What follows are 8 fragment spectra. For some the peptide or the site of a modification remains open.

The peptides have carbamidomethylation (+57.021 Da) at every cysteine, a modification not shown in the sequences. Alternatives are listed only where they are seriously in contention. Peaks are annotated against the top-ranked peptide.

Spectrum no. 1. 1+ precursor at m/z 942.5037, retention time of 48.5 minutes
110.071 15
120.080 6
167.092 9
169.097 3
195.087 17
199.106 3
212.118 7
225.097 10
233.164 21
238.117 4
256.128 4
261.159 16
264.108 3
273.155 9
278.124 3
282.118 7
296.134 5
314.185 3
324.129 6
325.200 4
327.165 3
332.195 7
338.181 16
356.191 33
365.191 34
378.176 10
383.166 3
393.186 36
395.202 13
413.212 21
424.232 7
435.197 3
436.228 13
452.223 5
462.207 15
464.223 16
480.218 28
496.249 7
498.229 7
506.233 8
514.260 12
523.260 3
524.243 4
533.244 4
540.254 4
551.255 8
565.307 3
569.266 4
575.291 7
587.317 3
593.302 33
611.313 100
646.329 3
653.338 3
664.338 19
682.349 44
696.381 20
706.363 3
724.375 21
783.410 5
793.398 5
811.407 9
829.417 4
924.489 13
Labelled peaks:
356.191 y3
413.212 y4
514.260 y5
611.313 y6
682.349 y7
261.159 b2
332.195 b3
587.317 b6
724.375 b7
811.407 b8
338.181 y3-H2O
395.202 y4-H2O
496.249 y5-H2O
593.302 y6-H2O
664.338 y7-H2O
706.363 b7-H2O
793.398 b8-H2O
233.164 a2
696.381 a7
783.410 a8
924.489 prec-H2O
167.092 internal GH-CO
169.097 internal AP
195.087 internal GH
199.106 internal PT
225.097 internal HS
238.117 internal PTG-H2O
256.128 internal PTG
264.108 internal GHS-H2O
278.124 internal TGH-H2O
282.118 internal GHS
296.134 internal TGH
327.165 internal APTG
383.166 internal TGHS
393.186 internal PTGH
480.218 internal PTGHS
110.071 imm H
120.080 imm F
Best match: FIAPTGHSL 99%
Monoisotopic mass: 941.4971 Da

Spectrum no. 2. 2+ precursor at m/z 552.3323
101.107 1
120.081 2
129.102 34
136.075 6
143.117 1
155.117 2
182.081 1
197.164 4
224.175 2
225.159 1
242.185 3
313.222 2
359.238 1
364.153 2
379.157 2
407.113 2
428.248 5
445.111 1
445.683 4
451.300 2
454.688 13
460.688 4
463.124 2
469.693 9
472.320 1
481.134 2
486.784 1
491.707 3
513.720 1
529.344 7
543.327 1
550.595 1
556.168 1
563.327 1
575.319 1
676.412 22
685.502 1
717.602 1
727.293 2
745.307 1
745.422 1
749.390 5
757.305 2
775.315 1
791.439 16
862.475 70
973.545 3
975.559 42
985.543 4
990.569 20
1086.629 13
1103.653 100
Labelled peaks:
359.238 y3
472.320 y4
529.344 y5
676.412 y6
791.439 y7
862.475 y8
975.559 y9
242.185 b2
313.222 b3
428.248 b4
575.319 b5
745.422 b7
486.784 b9(2+)
224.175 b2-H2O
225.159 b2-NH3
101.107 a1
543.327 prec-H2O(2+)
1103.653 prec
120.081 imm F
Best match: KLADFGLARL 60%; KIADFGLARL 30%

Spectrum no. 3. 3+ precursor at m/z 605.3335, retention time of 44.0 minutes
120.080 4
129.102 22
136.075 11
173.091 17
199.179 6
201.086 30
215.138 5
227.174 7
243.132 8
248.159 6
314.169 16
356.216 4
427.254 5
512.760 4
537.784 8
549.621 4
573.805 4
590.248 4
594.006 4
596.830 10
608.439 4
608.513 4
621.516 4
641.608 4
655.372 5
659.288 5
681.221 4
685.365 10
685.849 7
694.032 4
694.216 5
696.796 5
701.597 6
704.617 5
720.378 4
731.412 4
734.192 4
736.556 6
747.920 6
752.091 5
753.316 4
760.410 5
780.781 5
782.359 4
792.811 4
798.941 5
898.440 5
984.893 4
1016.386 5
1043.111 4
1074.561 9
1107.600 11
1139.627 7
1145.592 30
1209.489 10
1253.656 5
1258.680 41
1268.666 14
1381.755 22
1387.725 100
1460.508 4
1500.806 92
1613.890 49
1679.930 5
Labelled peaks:
248.159 y2
1074.561 y10
537.784 y10(2+)
1145.592 y11
1258.680 y12
1387.725 y13
1500.806 y14
1613.890 y15
201.086 b2
314.169 b3
427.254 b4
685.365 y13-H2O(2+)
685.849 y13-NH3(2+)
798.941 y15-NH3(2+)
173.091 a2
199.179 internal IL-CO
215.138 internal EI-CO
227.174 internal IL
243.132 internal EI
356.216 internal EIL
Best match: AEILELAGNAARDNKKT 90%
Monoisotopic mass: 1812.9694 Da

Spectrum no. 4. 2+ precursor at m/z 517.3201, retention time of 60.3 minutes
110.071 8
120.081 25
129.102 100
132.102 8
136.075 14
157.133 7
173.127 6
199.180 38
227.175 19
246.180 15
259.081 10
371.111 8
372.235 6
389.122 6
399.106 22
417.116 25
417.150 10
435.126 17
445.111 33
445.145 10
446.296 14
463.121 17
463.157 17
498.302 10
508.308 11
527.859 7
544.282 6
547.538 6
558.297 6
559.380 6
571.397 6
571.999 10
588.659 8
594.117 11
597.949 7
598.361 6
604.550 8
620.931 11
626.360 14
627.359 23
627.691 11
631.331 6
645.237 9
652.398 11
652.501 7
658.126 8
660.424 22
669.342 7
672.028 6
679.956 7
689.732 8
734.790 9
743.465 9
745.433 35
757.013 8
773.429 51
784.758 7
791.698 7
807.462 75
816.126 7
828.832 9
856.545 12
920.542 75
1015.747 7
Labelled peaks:
246.180 y2
446.296 y4
559.380 y5
660.424 y6
807.462 y7
920.542 y8
227.175 b2
743.465 y7-CH4SO
856.545 y8-CH4SO
199.180 a2
508.308 prec-H2O(2+)
Best match: ILM[Oxidation]TLTVKV 99%
Monoisotopic mass: 1032.6253 Da | Source protein: 1-phosphatidylinositol 4,5-bisphosphate phosphodiesterase gamma-2 (PLCG2, P16885)

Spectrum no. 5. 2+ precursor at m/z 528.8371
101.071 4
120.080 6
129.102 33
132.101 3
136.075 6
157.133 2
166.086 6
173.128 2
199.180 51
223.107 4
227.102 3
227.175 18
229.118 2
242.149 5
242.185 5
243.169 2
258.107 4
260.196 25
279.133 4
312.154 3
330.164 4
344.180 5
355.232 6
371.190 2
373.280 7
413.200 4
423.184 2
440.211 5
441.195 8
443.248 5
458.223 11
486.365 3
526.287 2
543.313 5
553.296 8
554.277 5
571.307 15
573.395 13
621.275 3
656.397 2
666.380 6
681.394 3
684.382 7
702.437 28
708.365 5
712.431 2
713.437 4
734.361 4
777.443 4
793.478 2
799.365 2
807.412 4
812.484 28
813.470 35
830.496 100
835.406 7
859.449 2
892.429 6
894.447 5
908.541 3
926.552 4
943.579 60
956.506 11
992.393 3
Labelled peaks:
132.101 y1
260.196 y2
373.280 y3
486.365 y4
573.395 y5
702.437 y6
830.496 y7
943.579 y8
227.175 b2
355.232 b3
571.307 b5
242.185 y2-H2O
243.169 y2-NH3
812.484 y7-H2O
813.470 y7-NH3
926.552 y8-NH3
553.296 b5-H2O
554.277 b5-NH3
666.380 b6-H2O
908.541 b8-NH3
199.180 a2
543.313 a5
242.149 internal LQ
258.107 internal QE
312.154 internal ESL-H2O
330.164 internal ESL
371.190 internal LQE
443.248 internal ESLI
458.223 internal LQES
101.071 imm Q
Best match: ILQESLIKL 99%
Monoisotopic mass: 1055.6590 Da | Source protein: Myotubularin-related protein 9 (MTMR9, Q96QG7)

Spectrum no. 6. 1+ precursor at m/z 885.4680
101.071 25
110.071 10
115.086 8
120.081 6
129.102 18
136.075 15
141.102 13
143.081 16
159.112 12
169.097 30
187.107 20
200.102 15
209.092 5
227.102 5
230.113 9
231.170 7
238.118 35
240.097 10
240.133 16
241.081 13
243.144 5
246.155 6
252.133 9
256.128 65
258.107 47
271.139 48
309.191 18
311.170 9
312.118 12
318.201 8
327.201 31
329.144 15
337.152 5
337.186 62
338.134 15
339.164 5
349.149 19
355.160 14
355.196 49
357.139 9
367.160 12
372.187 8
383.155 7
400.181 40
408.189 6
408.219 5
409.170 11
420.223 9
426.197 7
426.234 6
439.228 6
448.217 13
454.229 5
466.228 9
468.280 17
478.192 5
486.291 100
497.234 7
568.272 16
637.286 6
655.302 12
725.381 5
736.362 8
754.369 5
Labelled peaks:
231.170 y2
318.201 y3
486.291 y5
143.081 b2
271.139 b3
400.181 b4
497.234 b5
568.272 b6
655.302 b7
754.369 b8
468.280 y5-H2O
725.381 y7-H2O
383.155 b4-NH3
637.286 b7-H2O
736.362 b8-H2O
115.086 a2
243.144 a3
372.187 a4
238.118 internal PAS-H2O
256.128 internal PAS
329.144 internal AQE
337.152 internal QEP-H2O
355.160 internal QEP
355.196 internal PASV
426.197 internal AQEP
101.071 imm Q
Best match: AAQEPASVL 99%
Monoisotopic mass: 884.4603 Da | Source protein: Origin recognition complex subunit 1 (ORC1, Q13415)

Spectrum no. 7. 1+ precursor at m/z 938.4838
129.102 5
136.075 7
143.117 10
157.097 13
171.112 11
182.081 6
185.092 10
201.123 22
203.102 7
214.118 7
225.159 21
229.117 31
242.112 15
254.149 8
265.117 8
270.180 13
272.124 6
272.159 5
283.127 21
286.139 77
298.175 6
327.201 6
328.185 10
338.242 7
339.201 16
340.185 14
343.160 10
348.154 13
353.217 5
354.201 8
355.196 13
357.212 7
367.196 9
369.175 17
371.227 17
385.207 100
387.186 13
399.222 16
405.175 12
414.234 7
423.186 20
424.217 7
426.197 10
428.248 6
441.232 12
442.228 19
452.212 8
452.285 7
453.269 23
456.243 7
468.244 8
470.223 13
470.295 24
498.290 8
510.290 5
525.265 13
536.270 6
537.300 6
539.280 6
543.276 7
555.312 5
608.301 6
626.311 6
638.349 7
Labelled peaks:
182.081 y1
283.127 y2
157.097 b2
270.180 b3
385.207 b4
498.290 b5
555.312 b6
265.117 y2-H2O
423.186 y4-H2O
536.270 y5-H2O
367.196 b4-H2O
537.300 b6-H2O
638.349 b7-H2O
129.102 a2
357.212 a4
470.295 a5
254.149 internal LGT-H2O
272.159 internal LGT
286.139 internal GID
387.186 internal DLGT
399.222 internal GIDL
136.075 imm Y
Best match: VGIDLGTTY 95%
Monoisotopic mass: 937.4757 Da

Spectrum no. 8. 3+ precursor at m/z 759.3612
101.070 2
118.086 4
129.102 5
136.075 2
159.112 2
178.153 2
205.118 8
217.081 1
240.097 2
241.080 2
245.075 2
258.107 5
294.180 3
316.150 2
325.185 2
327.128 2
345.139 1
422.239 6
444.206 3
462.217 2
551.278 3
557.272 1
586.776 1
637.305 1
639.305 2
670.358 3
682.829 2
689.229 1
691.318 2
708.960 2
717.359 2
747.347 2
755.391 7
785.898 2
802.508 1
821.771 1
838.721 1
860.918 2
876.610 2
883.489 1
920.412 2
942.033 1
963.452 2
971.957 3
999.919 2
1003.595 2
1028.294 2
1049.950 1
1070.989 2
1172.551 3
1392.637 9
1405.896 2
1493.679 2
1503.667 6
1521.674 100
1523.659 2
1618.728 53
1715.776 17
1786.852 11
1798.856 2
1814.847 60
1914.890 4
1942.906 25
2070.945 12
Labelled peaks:
118.086 y1
205.118 y2
462.217 y4
755.391 y7
245.075 b2
1172.551 b11
586.776 b11(2+)
1392.637 b13
1521.674 b14
1618.728 b15
1715.776 b16
1814.847 b17
1942.906 b18
971.957 b18(2+)
316.150 y3-H2O
444.206 y4-H2O
1503.667 b14-H2O
963.452 b18-NH3(2+)
1070.989 b20-H2O(2+)
217.081 a2
1493.679 a14
1786.852 a17
240.097 internal QE-H2O
258.107 internal QE
294.180 internal PPV
325.185 internal PVQ
327.128 internal QES-H2O
345.139 internal QES
422.239 internal PPVQ
551.278 internal PPVQE
101.070 imm Q
136.075 imm Y
Best match: DETGAKVERADGYEPPVQESV 98%
Monoisotopic mass: 2275.0604 Da | Source protein: Small ribosomal subunit protein eS1 (RPS3A, P61247)

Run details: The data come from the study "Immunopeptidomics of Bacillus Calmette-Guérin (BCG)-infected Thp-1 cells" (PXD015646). There was no protease digestion in this experiment. The peptides were measured on Orbitrap Fusion Lumos.